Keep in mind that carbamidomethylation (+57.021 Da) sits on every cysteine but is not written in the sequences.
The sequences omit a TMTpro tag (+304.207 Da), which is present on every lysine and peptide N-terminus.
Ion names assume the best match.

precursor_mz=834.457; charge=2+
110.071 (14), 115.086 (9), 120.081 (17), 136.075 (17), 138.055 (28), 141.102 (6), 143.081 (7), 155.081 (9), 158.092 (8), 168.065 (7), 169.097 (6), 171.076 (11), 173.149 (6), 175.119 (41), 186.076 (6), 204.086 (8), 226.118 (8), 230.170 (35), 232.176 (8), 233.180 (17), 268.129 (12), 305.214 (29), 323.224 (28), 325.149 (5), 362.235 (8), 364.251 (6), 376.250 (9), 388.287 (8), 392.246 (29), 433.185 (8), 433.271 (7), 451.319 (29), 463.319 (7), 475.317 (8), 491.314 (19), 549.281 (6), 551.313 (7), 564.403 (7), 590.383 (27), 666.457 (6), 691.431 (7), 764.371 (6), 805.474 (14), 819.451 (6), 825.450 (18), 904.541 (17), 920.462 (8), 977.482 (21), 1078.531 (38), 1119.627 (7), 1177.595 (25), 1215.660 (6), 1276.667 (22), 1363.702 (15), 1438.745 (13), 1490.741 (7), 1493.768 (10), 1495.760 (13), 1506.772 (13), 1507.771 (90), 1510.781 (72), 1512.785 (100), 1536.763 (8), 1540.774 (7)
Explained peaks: {"y1": 175.119, "y11": 1078.531, "cleaved tag": 305.214, "b1": 392.246, "b3": 590.383, "y12": 1177.595, "y13": 1276.667, "y10": 977.482, "b2": 491.314, "precursor-H2O++": 825.450, "b7": 904.541, "b6": 805.474, "y9": 920.462, "y1-NH3": 158.092, "y4-NH3": 433.185, "b9": 1119.627, "a2": 463.319, "b4": 691.431, "y5": 549.281, "y7": 764.371, "a1": 364.251}
Sequence: SVVTGGVQSVMGSR
ID confidence: 0.99
Other contenders: none
Modifications: only the fixed ones
Cleavages seen: 9 of 13
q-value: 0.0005
From protein: Perilipin-3 (PLIN3, O60664)
Order taken from the database: Q8-S9, V10-S13

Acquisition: organism=Homo sapiens. Peptides were generated by digestion with trypsin. Spectra from Orbitrap Exploris 480, fragmentation method HCD.